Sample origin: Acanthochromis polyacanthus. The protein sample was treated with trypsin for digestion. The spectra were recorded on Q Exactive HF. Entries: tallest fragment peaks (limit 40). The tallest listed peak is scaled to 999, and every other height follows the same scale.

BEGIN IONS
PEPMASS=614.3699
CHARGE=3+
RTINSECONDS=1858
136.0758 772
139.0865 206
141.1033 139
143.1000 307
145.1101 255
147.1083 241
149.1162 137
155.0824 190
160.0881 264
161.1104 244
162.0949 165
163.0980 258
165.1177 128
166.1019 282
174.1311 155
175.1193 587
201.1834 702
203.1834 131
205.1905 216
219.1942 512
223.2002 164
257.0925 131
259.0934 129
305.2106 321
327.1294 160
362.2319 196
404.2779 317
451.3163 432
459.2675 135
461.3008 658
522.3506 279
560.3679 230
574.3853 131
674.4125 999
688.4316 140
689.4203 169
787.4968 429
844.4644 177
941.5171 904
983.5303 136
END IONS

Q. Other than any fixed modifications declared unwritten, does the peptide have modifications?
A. Yes, list an iTRAQ 8-plex tag on the N-terminus.

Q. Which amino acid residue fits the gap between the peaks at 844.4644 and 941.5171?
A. It works out to 97.0527, which fits proline (P) (residue mass 97.0528).

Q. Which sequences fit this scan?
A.
1) (itraq8)-GVVNILPGSGALVGQR	very strong

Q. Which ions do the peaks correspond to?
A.
175.12: y1
305.21: cleaved tag
362.23: b1
459.27: y4
461.30: b2
560.37: b3
674.41: b4
787.50: b5
844.46: y9
941.52: y10

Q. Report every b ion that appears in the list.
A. b1, b2, b3, b4 and b5.

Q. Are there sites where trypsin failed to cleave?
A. No missed cleavages.